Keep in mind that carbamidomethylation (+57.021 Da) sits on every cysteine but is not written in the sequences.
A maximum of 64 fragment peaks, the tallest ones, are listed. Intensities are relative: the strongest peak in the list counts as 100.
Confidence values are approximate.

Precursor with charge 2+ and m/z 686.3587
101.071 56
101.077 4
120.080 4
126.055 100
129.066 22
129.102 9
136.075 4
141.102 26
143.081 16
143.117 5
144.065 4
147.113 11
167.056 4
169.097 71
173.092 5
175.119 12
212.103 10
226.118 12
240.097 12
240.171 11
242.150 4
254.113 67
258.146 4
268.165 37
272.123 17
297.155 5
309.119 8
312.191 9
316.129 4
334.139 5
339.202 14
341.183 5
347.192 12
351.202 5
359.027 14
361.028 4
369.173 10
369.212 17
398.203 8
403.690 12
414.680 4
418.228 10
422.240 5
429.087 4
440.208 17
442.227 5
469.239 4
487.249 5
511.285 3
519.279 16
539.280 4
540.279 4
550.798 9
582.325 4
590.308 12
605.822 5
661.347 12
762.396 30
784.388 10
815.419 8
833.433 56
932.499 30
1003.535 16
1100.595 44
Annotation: 147.113 [y1 +K]; 347.192 [y3 +AE]; 418.228 [y4 +A]; 519.279 [y5 +T]; 590.308 [y6 +A]; 661.347 [y7 +A]; 762.396 [y8 +T]; 833.433 [y9 +A]; 932.499 [y10 +V]; 1003.535 [y11 +A]; 1100.595 [y12 +P]; 550.798 [y12++]; 144.065 [b1 +[+42.0106]-T]; 272.123 [b2 +Q]; 369.173 [b3 +P]; 440.208 [b4 +A]; 539.280 [b5 +V]; 129.102 [y1-H2O]; 258.146 [y2-H2O]; 815.419 [y9-H2O]; 605.822 [y13-H2O++]; 254.113 [b2-H2O]; 341.183 [a3]; 511.285 [a5]; 141.102 [PA-CO internal]; 143.081 [AA internal]; 169.097 [PA internal]; 173.092 [AT internal]; 226.118 [QP internal]; 242.150 [AVA internal]; 268.165 [PAV internal]; 297.155 [QPA internal]; 339.202 [PAVA internal]; 101.071 [Q immonium]
Match: [+42.0106]-TQPAVATAATAAEK [almost certain, 99%]
Calculated monoisotopic mass: 1370.7042 Da
Error: -1.0 ppm
Intensity explained: 67%
Bonds covered: 12 of 13
Species: Homo sapiens

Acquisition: Species: Homo sapiens. Enzyme: trypsin. Fragmentation type: HCD.